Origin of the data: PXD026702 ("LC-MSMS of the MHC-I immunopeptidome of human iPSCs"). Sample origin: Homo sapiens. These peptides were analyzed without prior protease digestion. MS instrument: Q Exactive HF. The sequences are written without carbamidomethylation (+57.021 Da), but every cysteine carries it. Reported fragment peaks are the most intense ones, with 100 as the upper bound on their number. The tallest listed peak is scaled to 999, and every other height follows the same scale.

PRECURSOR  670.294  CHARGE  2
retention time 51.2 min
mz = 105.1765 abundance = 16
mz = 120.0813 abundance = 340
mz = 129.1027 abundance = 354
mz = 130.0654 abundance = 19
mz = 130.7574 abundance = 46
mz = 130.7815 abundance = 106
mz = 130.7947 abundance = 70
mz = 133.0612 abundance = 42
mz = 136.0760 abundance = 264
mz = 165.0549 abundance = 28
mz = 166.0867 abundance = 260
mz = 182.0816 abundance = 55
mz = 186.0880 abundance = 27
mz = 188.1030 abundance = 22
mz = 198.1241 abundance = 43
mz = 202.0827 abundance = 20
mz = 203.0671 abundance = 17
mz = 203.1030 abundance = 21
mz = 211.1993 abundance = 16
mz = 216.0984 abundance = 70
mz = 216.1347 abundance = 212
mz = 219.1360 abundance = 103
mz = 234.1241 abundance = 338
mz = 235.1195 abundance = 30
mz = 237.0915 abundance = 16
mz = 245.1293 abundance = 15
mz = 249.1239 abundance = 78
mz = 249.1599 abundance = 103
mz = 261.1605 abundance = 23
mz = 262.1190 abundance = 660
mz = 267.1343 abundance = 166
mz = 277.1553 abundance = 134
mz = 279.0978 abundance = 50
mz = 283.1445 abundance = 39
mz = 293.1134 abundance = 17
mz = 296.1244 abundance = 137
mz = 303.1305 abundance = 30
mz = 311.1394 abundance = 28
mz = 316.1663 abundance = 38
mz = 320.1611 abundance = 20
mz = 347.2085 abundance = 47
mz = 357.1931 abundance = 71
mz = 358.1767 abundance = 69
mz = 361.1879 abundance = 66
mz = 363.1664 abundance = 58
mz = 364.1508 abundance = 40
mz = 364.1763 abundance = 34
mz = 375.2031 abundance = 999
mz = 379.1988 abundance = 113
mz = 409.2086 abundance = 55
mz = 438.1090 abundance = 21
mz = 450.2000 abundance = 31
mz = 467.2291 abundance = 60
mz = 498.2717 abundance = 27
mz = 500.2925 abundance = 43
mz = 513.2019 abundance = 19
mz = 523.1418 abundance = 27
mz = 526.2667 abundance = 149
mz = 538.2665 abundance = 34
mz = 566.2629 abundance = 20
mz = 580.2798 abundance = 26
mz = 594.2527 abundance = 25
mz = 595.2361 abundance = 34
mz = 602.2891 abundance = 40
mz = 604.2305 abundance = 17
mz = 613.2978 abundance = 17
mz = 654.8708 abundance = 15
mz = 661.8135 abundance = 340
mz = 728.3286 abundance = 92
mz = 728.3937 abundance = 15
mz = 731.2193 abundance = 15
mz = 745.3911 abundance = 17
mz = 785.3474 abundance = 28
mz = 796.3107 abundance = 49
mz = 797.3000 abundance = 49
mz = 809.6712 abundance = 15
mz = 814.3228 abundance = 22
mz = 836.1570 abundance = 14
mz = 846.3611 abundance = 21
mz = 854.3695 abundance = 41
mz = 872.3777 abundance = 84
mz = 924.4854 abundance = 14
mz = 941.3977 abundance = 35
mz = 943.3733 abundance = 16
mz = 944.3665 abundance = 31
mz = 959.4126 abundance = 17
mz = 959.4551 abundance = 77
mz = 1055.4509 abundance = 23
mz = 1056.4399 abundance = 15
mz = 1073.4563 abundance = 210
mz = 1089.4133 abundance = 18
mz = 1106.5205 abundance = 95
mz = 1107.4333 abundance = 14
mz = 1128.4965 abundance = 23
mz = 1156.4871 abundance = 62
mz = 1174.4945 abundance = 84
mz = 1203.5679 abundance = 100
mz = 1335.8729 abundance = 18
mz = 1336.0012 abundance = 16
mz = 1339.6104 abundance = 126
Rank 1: SKYFSDGSSNTF, probability 99%
Modifications: none | Calculated monoisotopic mass: 1338.5728 Da | Protein: BTB/POZ domain-containing protein 3 (BTBD3, Q9Y2F9) | Position in protein: 440-451 | Neutral mass: 1338.573 Da | Residues whose order the peaks leave open: S1-K2
Ions assigned: {"166.09": "y1", "267.13": "y2", "814.32": "y8", "216.13": "b2", "379.20": "b3", "526.27": "b4", "613.30": "b5", "728.33": "b6", "785.35": "b7", "872.38": "b8", "959.41": "b9", "1073.46": "b10", "1174.49": "b11", "249.12": "y2-H2O", "363.17": "y3-H2O", "364.15": "y3-NH3", "450.20": "y4-H2O", "594.25": "y6-H2O", "595.24": "y6-NH3", "796.31": "y8-H2O", "797.30": "y8-NH3", "943.37": "y9-H2O", "944.37": "y9-NH3", "1107.43": "y10-NH3", "198.12": "b2-H2O", "361.19": "b3-H2O", "854.37": "b8-H2O", "941.40": "b9-H2O", "1055.45": "b10-H2O", "1156.49": "b11-H2O", "498.27": "a4", "303.13": "int SNT", "513.20": "int YFSD", "120.08": "imm. F", "136.08": "imm. Y"}